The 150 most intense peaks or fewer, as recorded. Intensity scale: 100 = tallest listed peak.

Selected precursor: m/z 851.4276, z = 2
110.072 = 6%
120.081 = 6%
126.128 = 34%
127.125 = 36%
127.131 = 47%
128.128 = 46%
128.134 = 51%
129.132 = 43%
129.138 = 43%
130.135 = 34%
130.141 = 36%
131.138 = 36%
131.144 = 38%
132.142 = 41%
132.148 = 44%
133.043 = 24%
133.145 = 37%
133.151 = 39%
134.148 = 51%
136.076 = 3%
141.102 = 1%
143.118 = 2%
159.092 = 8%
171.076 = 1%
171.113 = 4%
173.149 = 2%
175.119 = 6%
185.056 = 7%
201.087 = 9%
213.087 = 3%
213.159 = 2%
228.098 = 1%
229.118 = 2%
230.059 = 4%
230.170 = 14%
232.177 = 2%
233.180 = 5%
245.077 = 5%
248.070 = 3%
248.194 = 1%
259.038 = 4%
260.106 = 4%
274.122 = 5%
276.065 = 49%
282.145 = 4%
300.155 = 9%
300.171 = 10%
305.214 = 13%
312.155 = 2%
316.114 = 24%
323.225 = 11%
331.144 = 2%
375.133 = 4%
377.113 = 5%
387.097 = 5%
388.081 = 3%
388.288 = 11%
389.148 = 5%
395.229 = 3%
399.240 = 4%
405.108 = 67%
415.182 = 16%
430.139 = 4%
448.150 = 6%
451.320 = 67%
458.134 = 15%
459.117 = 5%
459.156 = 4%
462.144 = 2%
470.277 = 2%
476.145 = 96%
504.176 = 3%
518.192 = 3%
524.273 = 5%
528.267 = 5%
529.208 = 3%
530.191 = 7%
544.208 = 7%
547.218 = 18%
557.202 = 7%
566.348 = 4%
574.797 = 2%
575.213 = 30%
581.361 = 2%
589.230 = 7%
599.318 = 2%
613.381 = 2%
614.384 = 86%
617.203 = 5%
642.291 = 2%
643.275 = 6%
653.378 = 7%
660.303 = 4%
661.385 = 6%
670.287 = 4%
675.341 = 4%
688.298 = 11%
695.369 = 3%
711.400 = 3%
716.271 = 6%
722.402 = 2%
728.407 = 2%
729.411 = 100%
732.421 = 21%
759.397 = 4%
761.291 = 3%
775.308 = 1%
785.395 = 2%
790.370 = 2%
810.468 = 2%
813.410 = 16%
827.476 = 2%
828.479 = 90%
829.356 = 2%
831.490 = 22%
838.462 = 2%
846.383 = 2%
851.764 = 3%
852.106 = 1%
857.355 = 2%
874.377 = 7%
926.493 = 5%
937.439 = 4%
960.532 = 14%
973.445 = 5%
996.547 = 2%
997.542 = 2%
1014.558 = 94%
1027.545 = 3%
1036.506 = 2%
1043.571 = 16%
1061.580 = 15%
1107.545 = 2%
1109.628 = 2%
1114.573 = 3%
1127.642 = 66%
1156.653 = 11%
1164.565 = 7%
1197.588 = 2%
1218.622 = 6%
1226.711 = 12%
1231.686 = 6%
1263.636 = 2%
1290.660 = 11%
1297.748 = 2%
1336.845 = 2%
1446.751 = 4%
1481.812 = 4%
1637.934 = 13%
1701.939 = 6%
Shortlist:
* C(+57.02)DEAVLWVDYK(+304.21) (prob. 99%)
Mods: carbamidomethylation on C1 and a TMTpro tag on K11
Formula: C71[13C]7H117N15[15N]2O23S
Intensity explained: 79%
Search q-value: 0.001
Species: Python bivittatus
Fragment matches:
126.128	reporter
127.125	reporter
127.131	reporter
128.128	reporter
128.134	reporter
129.132	reporter
129.138	reporter
130.135	reporter
130.141	reporter
131.138	reporter
131.144	reporter
132.142	reporter
132.148	reporter
133.043	imm(C(cam))
133.145	reporter
133.151	reporter
134.148	reporter
136.076	imm(Y)
143.118	internal AV-CO
159.092	imm(W)
171.113	internal AV
201.087	internal EA
213.159	internal VL
245.077	internal DE
248.070	a2
276.065	b2
282.145	internal EAV-H2O
300.155	internal EAV
300.171	internal LW
305.214	intact tag
316.114	internal DEA
377.113	a3
387.097	b3-H2O
399.240	internal VLW
405.108	b3
415.182	internal DEAV
448.150	a4
451.320	y1
458.134	b4-H2O
470.277	internal AVLW
476.145	b4
547.218	a5
557.202	b5-H2O
575.213	b5
614.384	y2
660.303	a6
670.287	b6-H2O
688.298	b6
711.400	y3-H2O
729.411	y3
810.468	y4-H2O
828.479	y4
846.383	a7
874.377	b7
973.445	b8
996.547	y5-H2O
1014.558	y5
1109.628	y6-H2O
1127.642	y6
1226.711	y7
1297.748	y8

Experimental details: The sample was sourced from Python bivittatus. Experimental condition: material: heart ventricle tissue; mixed: pooled feeding timepoints (TMT multiplex). For digestion, trypsin was used. What were the spectra measured on? Q Exactive HF-X. Fragments with a clear isotope pattern were recalculated as singly charged ions.